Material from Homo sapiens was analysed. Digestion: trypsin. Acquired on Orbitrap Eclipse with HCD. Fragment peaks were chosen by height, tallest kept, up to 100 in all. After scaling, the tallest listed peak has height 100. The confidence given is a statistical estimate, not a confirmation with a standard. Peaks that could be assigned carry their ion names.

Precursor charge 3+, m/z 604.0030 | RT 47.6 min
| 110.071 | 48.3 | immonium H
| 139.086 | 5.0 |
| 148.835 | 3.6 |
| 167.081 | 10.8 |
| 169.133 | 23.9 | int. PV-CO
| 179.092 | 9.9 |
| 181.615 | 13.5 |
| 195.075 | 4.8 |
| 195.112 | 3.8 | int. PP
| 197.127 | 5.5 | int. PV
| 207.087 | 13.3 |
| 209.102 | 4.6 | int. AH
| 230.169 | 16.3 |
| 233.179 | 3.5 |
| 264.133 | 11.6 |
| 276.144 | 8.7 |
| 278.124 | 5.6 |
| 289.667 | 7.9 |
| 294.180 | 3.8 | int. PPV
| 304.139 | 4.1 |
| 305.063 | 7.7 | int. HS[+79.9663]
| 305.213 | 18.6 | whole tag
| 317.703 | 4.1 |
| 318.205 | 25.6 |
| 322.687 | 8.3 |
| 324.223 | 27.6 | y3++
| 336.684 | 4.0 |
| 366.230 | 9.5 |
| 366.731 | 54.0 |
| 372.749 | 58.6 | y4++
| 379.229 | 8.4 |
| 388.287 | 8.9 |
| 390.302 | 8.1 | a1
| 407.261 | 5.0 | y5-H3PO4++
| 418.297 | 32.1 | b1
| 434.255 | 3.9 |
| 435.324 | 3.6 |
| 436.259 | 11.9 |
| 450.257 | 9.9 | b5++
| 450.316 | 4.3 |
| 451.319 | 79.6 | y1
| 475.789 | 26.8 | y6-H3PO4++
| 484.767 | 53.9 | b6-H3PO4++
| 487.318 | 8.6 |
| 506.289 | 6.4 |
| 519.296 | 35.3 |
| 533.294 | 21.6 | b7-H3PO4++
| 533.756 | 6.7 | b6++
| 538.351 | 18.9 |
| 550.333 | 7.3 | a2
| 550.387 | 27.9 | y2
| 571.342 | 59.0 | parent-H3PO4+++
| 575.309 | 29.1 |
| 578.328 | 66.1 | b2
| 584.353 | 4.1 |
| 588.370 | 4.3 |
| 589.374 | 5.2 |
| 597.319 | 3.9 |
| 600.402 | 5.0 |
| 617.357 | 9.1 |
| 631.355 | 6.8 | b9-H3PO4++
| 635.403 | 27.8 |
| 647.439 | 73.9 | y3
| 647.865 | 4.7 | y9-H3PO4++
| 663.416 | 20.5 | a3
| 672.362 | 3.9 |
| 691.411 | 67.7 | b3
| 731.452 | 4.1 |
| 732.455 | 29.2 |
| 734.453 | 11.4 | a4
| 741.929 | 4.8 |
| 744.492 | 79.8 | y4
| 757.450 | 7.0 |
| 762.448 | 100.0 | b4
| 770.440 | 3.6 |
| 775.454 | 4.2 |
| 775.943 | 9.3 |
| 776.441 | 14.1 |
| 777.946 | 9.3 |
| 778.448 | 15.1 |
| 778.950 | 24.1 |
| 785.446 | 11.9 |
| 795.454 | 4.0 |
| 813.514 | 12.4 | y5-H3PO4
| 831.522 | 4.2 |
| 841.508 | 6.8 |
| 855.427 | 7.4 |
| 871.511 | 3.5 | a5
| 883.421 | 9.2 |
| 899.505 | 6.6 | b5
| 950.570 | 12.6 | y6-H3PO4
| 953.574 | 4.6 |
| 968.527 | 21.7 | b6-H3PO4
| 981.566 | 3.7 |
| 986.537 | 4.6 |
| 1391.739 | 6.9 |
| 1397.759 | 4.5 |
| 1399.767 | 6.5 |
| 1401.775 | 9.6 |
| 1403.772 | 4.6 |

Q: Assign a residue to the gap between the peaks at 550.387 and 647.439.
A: Difference 97.052, in line with proline (P) (residue mass 97.053).

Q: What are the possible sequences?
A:
1. [+304.2071]-LC[+57.0215]LAHS[+79.9663]PPVK[+304.2071] [0.99]